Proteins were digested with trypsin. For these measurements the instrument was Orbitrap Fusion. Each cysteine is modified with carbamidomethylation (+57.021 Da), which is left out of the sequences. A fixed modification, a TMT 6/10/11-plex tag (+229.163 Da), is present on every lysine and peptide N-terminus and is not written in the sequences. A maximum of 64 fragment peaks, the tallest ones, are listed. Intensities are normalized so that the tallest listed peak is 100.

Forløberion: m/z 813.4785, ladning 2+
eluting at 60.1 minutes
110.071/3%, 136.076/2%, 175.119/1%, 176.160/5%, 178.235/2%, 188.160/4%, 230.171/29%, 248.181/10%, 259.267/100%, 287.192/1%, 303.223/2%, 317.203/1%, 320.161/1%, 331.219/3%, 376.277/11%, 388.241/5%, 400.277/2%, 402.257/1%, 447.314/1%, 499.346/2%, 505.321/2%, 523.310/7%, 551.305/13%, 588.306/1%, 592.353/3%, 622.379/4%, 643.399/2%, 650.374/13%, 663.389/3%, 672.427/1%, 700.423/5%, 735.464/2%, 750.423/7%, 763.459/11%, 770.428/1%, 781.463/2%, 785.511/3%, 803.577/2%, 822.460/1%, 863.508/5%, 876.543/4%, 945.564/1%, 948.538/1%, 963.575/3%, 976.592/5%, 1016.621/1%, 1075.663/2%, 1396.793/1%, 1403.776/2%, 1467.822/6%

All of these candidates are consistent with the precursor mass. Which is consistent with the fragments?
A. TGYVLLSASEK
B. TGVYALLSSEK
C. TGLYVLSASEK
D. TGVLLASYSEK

A; TGYVLLSASEK. Matched ions (b and y): 15 for A, 7 for B, 11 for C and 5 for D.

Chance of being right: 99%
Labelled peaks: immonium Y at 136.076; intact tag at 230.171; a(1) at 303.223; int. GYV at 320.161; b(1) at 331.219; y(1) at 376.277; b(2) at 388.241; y(2) at 505.321; a(3) at 523.310; b(3) at 551.305; y(3) at 592.353; a(4) at 622.379; b(4) at 650.374; y(4) at 663.389; a(5) at 735.464; y(5) at 750.423; b(5) at 763.459; y(6) at 863.508; b(6) at 876.543; b(7)-H2O at 945.564; b(7) at 963.575; y(7) at 976.592; y(8) at 1075.663